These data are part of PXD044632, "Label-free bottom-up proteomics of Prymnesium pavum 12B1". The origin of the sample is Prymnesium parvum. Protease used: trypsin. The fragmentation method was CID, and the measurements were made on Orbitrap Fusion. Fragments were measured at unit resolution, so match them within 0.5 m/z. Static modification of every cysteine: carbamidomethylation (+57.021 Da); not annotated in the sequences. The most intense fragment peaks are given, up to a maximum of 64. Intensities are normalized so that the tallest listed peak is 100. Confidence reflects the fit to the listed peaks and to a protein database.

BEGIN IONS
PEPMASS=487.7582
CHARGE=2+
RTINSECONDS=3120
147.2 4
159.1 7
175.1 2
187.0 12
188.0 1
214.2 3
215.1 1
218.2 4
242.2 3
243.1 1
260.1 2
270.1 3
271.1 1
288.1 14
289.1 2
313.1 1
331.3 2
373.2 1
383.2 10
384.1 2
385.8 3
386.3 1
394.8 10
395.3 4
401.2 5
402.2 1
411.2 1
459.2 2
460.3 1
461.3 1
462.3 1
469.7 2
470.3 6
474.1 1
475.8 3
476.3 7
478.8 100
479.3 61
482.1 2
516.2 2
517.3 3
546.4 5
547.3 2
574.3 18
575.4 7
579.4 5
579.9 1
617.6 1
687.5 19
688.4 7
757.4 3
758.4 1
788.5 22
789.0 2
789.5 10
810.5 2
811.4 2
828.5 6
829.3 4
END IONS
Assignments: {"y1": 147.2, "a2": 159.1, "b2": 187.0, "y2": 218.2, "b3-18": 270.1, "b3": 288.1, "b4-18": 383.2, "b4-18+i": 384.1, "y7^2": 394.8, "b4": 401.2, "b4+i": 402.2, "y4": 459.2, "precursor-18^2": 478.8, "y5": 574.3, "y5+i": 575.4, "y6": 687.5, "y6+i": 688.4, "b7": 757.4, "b7+i": 758.4, "y7": 788.5, "b8-17": 811.4, "b8": 828.5, "b8+i": 829.3}
Best candidate: DATLDQLAK
Match confidence: very high
Modified residues: none
Elemental formula: C41H71N11O16
Bonds covered: 6 of 8
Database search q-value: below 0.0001
Neutral mass: 973.502 Da
Residues whose order the peaks leave open: D1-A2, Q6-L7